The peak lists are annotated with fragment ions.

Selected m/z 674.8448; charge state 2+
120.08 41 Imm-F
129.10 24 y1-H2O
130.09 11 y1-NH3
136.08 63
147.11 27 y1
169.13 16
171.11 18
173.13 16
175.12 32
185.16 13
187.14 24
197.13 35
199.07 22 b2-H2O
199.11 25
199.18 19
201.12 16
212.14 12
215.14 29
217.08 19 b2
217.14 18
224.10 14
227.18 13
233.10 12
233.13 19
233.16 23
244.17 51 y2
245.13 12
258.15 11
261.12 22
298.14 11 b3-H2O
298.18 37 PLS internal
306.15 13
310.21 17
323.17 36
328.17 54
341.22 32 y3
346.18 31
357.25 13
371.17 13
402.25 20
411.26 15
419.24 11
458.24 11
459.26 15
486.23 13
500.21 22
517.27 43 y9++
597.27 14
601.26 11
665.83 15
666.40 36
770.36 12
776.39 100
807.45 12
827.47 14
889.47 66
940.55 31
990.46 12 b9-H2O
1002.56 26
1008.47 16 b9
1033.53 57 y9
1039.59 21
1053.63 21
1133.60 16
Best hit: ESVPEFPLSPPK with a sodium ion in place of a proton (+21.982 Da) (unlocalised) (40%)

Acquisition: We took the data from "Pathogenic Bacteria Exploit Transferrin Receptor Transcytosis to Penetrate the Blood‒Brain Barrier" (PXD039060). The sample under study is from Homo sapiens. Recorded for this sample: strain: HBMEC (human brain microvascular endothelial cells). Protease: trypsin. Mass spectrometer: Q Exactive HF. Fragmentation method: HCD.